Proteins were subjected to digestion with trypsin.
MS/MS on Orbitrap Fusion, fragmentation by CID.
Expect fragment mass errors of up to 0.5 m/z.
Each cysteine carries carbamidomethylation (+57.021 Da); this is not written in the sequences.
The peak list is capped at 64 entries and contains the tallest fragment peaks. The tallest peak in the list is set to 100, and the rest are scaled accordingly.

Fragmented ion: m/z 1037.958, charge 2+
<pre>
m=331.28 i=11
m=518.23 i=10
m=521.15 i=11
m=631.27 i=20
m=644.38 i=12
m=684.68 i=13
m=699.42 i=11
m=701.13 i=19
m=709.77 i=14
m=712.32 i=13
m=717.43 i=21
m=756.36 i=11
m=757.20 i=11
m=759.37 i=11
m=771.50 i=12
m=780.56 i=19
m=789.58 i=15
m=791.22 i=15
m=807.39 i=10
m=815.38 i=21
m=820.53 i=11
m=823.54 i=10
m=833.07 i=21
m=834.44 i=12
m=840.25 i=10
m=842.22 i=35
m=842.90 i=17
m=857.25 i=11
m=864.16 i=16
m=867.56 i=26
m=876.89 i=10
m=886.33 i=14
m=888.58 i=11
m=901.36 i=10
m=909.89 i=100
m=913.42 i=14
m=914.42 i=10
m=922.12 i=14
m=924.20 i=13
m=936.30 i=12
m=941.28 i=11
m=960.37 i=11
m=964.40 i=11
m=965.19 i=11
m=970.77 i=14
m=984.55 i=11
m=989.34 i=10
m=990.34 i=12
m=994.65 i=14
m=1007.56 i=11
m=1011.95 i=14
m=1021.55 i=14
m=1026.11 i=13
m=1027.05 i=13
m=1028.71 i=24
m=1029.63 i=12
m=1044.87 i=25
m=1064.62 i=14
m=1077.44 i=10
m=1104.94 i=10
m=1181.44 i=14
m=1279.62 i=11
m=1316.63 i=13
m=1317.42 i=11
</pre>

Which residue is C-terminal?
Threonine, T.

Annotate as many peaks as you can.
b5 at 518.23, b6 at 631.27, b7 at 759.37, b15++ at 842.22, y7 at 901.36, y15++ at 909.89, y11 at 1316.63

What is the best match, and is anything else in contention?
AGEMELKPFNGEDYTCIT (very high)